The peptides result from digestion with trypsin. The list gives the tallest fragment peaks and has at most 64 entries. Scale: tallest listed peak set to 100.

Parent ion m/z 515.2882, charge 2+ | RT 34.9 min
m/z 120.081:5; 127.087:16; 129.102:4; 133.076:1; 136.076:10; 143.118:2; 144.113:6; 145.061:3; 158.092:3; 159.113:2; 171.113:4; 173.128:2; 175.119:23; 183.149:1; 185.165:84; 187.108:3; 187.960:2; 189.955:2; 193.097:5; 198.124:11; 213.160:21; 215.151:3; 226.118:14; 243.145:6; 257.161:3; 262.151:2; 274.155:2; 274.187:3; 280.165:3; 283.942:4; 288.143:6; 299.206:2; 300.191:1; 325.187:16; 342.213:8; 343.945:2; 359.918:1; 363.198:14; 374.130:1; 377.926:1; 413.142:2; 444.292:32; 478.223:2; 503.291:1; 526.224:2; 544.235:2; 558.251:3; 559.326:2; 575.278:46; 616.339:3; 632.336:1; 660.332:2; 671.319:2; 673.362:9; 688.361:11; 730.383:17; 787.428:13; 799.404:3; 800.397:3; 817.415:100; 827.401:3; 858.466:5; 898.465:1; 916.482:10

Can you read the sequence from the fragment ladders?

The precursor's neutral mass is 1028.562 Da, given m/z 515.2882 and charge 2+.

y ladder as read from the C-terminus, with water plus a proton (19.018) as the base:
y1 175.119: +156.101 = R
y2 274.187: +99.068 = V
y4 444.292: +170.105 = a gap that could be A + V, or G + L/I
y6 616.339: +172.047 = a gap that could be D + G
y7 673.362: +57.023 = G
y8 730.383: +57.021 = G
y9 817.415: +87.032 = S
y10 916.482: +99.067 = V
Remaining mass between the last y ion and MH+: 113.09 = L/I

b ions: N-terminus first, starting mass one proton (1.007):
b2 213.160: +212.153 = a gap that could be L/I + V
b3 300.191: +87.031 = S

Combined: LVSGG<172.047><170.105>VR. These steps give only the mass of each gap. Each L may be isoleucine.

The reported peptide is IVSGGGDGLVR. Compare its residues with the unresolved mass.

172.047 = GD (calculated 172.048)
170.105 = GL (calculated 170.106)
Peptide mass: 1028.561 Da (calculated).

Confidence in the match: 99%
Annotated peaks: 143.118 (int(GL-CO)), 145.061 (int(SG)), 158.092 (y1-NH3), 159.113 (int(VS-CO)), 171.113 (int(GL)), 175.119 (y1), 185.165 (a2), 187.108 (int(VS)), 213.160 (b2), 257.161 (y2-NH3), 274.187 (y2), 280.165 (y5++), 300.191 (b3), 444.292 (y4), 616.339 (y6), 673.362 (y7), 730.383 (y8), 799.404 (y9-H2O), 817.415 (y9), 898.465 (y10-H2O), 916.482 (y10)